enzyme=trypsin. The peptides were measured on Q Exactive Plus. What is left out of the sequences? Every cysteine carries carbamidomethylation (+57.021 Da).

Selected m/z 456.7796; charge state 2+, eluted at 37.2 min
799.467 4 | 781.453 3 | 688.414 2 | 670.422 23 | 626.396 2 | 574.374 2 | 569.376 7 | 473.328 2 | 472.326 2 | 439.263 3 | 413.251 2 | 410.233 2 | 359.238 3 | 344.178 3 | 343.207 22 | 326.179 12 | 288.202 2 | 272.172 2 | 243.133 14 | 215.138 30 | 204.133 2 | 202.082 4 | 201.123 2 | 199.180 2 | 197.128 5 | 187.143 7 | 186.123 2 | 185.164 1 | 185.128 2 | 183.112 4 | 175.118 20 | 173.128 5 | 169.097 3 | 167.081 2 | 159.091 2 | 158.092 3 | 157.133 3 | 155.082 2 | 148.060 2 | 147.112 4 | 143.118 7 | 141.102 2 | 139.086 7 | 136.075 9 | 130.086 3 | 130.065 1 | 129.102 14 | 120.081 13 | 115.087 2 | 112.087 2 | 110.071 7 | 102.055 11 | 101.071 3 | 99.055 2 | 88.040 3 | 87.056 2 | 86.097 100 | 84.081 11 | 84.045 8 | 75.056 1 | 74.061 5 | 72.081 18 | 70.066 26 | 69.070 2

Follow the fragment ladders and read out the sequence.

The precursor ion (m/z 456.7796, charge 2+) has a neutral mass of 911.545 Da.

y series from the C-terminal end, starting value H2O + H+ (19.018):
y1 175.118: +156.100 = R
y3 343.207: +168.089 = maybe A + P; order not shown
y5 569.376: +226.169 = perhaps L/I + L/I
y6 670.422: +101.046 = T
y7 799.467: +129.045 = E
Spacing between the final y ion and MH+: 113.08 = L/I

b-ion ladder, read starting at the N-terminus, from a single proton (1.007):
b2 243.133: +242.126 = maybe E + L/I, or K + N; order not shown
b3 344.178: +101.045 = T

That gives LET[gap 226.169][gap 168.089]R; these steps do not settle the rest. Each L may be isoleucine.

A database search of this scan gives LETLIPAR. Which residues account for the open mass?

226.169 Da is LI, whose residues add up to 226.168.
168.089 Da is PA, whose residues add up to 168.090.
The peptide's calculated mass is 911.544 Da.

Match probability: 0.99
Peak assignments:
86.097: immonium L/I
215.138: a(2)
70.066: immonium P
670.422: y(6)
343.207: y(3)
175.118: y(1)
243.133: b(2)
326.179: y(3)-NH3
102.055: immonium E
84.045: immonium E-H2O
569.376: y(5)
74.061: immonium T
799.467: y(7)
158.092: y(1)-NH3
344.178: b(3)
781.453: y(7)-H2O
169.097: int. PA
141.102: int. PA-CO
112.087: immonium R-NH3